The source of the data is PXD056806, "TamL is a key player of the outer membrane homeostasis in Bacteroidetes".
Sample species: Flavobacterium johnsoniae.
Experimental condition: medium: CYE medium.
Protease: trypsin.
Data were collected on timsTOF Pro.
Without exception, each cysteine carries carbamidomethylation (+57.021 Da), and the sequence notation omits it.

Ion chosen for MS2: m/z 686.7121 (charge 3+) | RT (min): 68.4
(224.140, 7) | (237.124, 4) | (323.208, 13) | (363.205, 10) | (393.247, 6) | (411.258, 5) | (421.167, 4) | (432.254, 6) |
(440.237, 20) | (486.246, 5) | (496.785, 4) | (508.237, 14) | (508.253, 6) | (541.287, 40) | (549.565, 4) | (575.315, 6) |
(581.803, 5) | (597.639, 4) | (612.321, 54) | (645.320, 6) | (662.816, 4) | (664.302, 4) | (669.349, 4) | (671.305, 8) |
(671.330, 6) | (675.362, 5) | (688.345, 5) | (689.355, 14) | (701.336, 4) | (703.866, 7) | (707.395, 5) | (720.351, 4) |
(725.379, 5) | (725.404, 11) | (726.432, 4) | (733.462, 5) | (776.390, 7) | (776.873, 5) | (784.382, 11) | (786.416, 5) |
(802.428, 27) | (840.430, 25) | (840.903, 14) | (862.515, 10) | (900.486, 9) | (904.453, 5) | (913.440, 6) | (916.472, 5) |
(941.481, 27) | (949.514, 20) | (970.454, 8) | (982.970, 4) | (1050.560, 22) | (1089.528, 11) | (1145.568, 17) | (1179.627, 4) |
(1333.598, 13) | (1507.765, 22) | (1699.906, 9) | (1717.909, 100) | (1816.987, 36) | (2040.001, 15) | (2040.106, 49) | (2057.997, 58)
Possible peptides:
  QIVPITVEQTFINENGKK, very high
Modified residues: none; Molecular formula: C92H152N24O29; Calculated monoisotopic mass: 2057.1157 Da; Matched intensity: 37%; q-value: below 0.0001
Fragment ions:
(224.140, 7) "b2-18" | (237.124, 4) "unassigned" | (323.208, 13) "b3-18" | (363.205, 10) "unassigned" | (393.247, 6) "unassigned" | (411.258, 5) "internal-VPIT" | (421.167, 4) "unassigned" | (432.254, 6) "unassigned" |
(440.237, 20) "unassigned" | (486.246, 5) "unassigned" | (496.785, 4) "unassigned" | (508.237, 14) "unassigned" | (508.253, 6) "unassigned" | (541.287, 40) "unassigned" | (549.565, 4) "unassigned" | (575.315, 6) "y5" |
(581.803, 5) "unassigned" | (597.639, 4) "unassigned" | (612.321, 54) "unassigned" | (645.320, 6) "y11-18^2" | (662.816, 4) "unassigned" | (664.302, 4) "unassigned" | (669.349, 4) "unassigned" | (671.305, 8) "unassigned" |
(671.330, 6) "unassigned" | (675.362, 5) "unassigned" | (688.345, 5) "unassigned" | (689.355, 14) "y6" | (701.336, 4) "unassigned" | (703.866, 7) "y12^2" | (707.395, 5) "unassigned" | (720.351, 4) "unassigned" |
(725.379, 5) "unassigned" | (725.404, 11) "unassigned" | (726.432, 4) "unassigned" | (733.462, 5) "b7-18" | (776.390, 7) "unassigned" | (776.873, 5) "unassigned" | (784.382, 11) "unassigned" | (786.416, 5) "unassigned" |
(802.428, 27) "y7" | (840.430, 25) "unassigned" | (840.903, 14) "unassigned" | (862.515, 10) "b8-18" | (900.486, 9) "y16-17^2" | (904.453, 5) "unassigned" | (913.440, 6) "unassigned" | (916.472, 5) "unassigned" |
(941.481, 27) "unassigned" | (949.514, 20) "y8" | (970.454, 8) "unassigned" | (982.970, 4) "unassigned" | (1050.560, 22) "y9" | (1089.528, 11) "unassigned" | (1145.568, 17) "unassigned" | (1179.627, 4) "unassigned" |
(1333.598, 13) "unassigned" | (1507.765, 22) "y13" | (1699.906, 9) "y15-18" | (1717.909, 100) "y15" | (1816.987, 36) "y16" | (2040.001, 15) "unassigned" | (2040.106, 49) "unassigned" | (2057.997, 58) "unassigned"
Probably co-isolated: SYKEYLEGFTDIATGHAR [z=3] - y4 440.24; b4 508.24; y5 541.29; y6 612.32; b5 671.31; y7 725.40; b6 784.38; y8 840.43; y9 941.48; b8 970.45; y11 1145.57; b11 1333.60